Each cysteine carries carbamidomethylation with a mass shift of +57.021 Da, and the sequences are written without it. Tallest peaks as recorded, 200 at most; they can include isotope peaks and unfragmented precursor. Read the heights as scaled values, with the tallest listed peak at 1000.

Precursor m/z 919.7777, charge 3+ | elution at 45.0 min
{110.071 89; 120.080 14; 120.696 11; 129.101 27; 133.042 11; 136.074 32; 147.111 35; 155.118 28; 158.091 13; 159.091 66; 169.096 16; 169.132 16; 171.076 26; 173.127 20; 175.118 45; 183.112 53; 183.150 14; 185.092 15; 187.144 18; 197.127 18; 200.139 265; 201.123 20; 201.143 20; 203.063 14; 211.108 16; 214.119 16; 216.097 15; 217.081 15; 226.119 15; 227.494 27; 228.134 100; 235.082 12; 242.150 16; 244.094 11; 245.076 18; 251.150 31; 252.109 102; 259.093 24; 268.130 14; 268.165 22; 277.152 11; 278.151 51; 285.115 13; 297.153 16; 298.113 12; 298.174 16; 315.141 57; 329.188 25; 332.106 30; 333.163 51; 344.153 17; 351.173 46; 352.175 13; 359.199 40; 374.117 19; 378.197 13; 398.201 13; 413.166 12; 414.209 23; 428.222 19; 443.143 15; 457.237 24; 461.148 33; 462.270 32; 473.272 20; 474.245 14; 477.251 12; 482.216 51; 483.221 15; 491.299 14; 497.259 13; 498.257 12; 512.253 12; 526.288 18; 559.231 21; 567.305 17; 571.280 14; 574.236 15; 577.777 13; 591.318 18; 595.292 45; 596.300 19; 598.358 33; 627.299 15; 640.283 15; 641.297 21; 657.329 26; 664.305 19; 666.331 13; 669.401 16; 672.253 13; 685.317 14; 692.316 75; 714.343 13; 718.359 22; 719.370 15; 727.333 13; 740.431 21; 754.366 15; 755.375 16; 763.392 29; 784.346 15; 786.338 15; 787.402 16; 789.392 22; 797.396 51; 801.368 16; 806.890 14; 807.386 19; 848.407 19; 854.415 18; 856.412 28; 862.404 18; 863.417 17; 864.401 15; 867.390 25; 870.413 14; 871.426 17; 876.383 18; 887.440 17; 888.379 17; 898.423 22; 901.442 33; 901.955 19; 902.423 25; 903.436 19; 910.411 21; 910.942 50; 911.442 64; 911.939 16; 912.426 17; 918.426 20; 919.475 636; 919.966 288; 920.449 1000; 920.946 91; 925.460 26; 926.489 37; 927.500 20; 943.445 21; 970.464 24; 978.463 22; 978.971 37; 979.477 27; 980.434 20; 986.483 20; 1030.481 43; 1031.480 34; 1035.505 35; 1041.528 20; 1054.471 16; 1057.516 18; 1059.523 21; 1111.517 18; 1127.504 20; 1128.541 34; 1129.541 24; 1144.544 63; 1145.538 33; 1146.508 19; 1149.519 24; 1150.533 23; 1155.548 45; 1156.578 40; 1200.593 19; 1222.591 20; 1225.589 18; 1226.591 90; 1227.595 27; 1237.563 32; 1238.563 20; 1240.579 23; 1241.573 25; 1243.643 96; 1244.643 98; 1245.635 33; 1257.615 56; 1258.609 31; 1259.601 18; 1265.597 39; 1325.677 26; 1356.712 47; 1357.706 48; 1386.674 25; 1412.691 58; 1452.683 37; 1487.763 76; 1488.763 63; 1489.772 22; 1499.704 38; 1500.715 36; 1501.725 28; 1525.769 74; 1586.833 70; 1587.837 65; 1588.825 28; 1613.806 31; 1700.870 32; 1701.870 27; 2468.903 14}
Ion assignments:
110.071: imm H
129.101: y1-H2O
147.111: y1
200.139: a2
201.143: a2 M+1
211.108: b2-NH3
228.134: b2
278.151: y2
297.153: b3-H2O
332.106: int(SDE)
344.153: int(SQQ)
374.117: int(DEE)
413.166: b4-NH3
457.237: int(ISQQ)
461.148: int(SDEE)
462.270: y4
559.231: b5
591.318: y5
784.346: b7-NH3
801.368: b7
807.386: y14++
862.404: y15-H2O++
871.426: y15++
888.379: b8
925.460: y8-H2O
943.445: y8
970.464: y17-NH3++
978.971: y17++
979.477: y17++ M+1
1030.481: y9
1031.480: y9 M+1
1035.505: y18++
1127.504: b10-NH3
1144.544: y10
1145.538: y10 M+1
1155.548: y20-H2O++
1240.579: b22++
1257.615: b11
1258.609: b11 M+1
1259.601: b11 M+2
1265.597: y22++
1613.806: y14
Suggested sequence: NLSDEEISQQLN[Deamidated]QLNSSHQEAIMK - 0.30; alternatively NLSDEEISQQLNQ[Deamidated]LNSSHQEAIMK - 0.30; alternatively NLSDEEISQ[Deamidated]QLNQLNSSHQEAIMK - 0.15; alternatively NLSDEEISQQ[Deamidated]LNQLNSSHQEAIMK - 0.10
Source protein: COMM domain containing 8 (COMMD8, F1N7D3)
Protein positions: 102-125
Taxon: Bos taurus

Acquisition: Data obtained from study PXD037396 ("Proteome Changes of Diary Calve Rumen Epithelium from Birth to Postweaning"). The sample analysed here came from Bos taurus. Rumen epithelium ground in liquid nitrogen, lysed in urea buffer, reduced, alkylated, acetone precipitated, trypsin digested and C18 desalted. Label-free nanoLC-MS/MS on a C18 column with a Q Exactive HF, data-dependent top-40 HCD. Experimental condition: strain: Holstein; material: rumen epithelium. Digested with trypsin. Recorded with HCD fragmentation (instrument: Q Exactive HF).